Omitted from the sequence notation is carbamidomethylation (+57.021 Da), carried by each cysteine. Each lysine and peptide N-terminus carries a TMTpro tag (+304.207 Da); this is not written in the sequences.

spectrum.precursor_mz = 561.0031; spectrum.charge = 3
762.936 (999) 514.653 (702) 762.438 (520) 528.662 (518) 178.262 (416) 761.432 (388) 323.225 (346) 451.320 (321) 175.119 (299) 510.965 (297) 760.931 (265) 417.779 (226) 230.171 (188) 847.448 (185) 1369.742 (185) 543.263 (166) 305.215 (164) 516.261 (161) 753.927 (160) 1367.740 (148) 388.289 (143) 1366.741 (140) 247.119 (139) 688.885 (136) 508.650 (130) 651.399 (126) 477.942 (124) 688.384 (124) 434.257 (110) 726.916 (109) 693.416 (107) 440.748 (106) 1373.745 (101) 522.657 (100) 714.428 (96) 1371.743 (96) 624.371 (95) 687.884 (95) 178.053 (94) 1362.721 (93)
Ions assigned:
y1+	451.320
y4++	417.779
y9++	624.371
b1+	434.257
b6+	847.448
whole tag	305.215
Interpretation: ELGGADNIRK (very likely)
Monoisotopic mass: 1679.9816 Da
Intensity explained: 12%
Backbone bonds with an ion: 3 of 9
Protein match: ADP-ribosylation factor-like protein 15 (Arl15, Q8BGR6)
Residues: 82-91

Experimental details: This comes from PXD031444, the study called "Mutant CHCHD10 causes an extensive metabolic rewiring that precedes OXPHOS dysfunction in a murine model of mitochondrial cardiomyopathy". The material is from Mus musculus. Digestion enzyme: trypsin. Recorded with HCD fragmentation (instrument: Orbitrap Fusion Lumos).